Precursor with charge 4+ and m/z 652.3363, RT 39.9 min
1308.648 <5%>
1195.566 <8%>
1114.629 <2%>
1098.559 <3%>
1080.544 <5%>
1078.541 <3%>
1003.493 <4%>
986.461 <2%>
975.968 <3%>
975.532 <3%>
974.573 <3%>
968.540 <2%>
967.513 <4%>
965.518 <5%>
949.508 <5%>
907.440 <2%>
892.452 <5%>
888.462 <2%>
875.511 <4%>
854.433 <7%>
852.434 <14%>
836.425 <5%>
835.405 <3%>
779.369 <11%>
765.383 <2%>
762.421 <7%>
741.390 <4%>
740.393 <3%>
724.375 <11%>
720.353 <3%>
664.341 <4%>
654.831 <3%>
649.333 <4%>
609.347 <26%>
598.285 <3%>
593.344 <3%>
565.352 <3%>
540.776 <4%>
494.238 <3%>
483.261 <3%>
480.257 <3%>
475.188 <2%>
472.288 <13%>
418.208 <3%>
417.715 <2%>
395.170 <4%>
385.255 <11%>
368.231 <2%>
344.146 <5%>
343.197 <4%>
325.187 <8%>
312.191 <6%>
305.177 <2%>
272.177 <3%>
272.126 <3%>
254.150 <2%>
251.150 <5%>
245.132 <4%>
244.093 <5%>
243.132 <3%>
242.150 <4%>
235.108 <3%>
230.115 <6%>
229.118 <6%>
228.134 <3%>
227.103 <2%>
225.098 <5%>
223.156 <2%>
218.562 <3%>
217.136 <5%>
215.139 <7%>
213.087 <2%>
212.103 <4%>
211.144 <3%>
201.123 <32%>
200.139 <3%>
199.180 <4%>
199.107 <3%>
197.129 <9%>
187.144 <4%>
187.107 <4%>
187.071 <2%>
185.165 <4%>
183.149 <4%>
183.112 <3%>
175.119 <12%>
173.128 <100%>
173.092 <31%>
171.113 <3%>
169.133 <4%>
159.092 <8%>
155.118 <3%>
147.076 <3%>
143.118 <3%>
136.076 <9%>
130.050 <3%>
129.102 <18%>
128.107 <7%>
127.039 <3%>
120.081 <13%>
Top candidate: TVITQLHSSSLMLDDIQDHSPLR
Estimated confidence: 99%
Mods: none
Formula: C111H184N32O38S
Theoretical neutral mass: 2605.3170 Da
Error: -0.3 ppm
Matched intensity: 61%
Backbone bonds with an ion: 15 of 22
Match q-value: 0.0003
Annotation:
173.128,a2
175.119,y1
183.112,b2-H2O
183.149,PL-CO internal
187.144,IT-CO internal
197.129,IT-H2O internal
201.123,b2
211.144,PL internal
212.103,TQ-H2O internal
215.139,IT internal
217.136,LM-CO internal
223.156,LH-CO internal
225.098,HS internal
228.134,y4-NH3++
229.118,LD internal
230.115,TQ internal
242.150,QL internal
244.093,QD internal
245.132,LM internal
251.150,LH internal
305.177,y5++
325.187,ITQ-H2O internal
343.197,ITQ internal
344.146,LDD internal
368.231,y3-NH3
385.255,y3
417.715,y7-H2O++
418.208,y7-NH3++
472.288,y4
475.188,MLDD internal
480.257,TQLH internal
483.261,y8++
494.238,IQDH internal
540.776,y9++
598.285,y10++
609.347,y5
654.831,y11++
720.353,y12++
724.375,y6
835.405,y7-NH3
852.434,y7
907.440,y16++
949.508,b9-H2O
965.518,y8
967.513,b9
975.968,y17++
1080.544,y9
1195.566,y10
1308.648,y11

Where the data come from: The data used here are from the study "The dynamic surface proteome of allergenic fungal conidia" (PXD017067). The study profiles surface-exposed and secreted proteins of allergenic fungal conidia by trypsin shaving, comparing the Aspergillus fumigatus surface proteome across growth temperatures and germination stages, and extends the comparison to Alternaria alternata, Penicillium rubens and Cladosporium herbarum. Experimental condition: organism: Alternaria alternata; material: resting conidia. enzyme=trypsin. MS/MS acquired on Q Exactive.